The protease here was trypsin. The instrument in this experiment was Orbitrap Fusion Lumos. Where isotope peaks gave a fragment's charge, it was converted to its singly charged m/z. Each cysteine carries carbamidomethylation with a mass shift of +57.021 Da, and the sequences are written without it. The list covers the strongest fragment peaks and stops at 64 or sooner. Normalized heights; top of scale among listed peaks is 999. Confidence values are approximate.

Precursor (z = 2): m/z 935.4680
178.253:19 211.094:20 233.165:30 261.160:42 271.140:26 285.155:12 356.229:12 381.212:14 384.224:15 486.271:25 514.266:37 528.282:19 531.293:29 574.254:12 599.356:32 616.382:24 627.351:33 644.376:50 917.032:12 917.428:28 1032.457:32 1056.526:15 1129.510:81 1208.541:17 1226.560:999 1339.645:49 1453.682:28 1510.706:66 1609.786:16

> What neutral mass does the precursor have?
That works out to 1868.921 Da: (m/z − 1.00728) × 2.

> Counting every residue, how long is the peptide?
16 residues in total.

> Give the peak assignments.
233.165 (a2+), 261.160 (b2+), 271.140 (int VGN), 285.155 (int GNL), 384.224 (int VGNL), 514.266 (b5-NH3+), 531.293 (b5+), 574.254 (y4+), 616.382 (a6+), 627.351 (b6-NH3+), 644.376 (b6+), 917.428 (y7+), 1032.457 (y8+), 1129.510 (y9+), 1208.541 (y10-H2O+), 1226.560 (y10+), 1339.645 (y11+), 1453.682 (y12+), 1510.706 (y13+), 1609.786 (y14+)

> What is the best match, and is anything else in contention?
LFVGNLPPDITEEEMR[Label:13C(6)15N(4)] (0.99)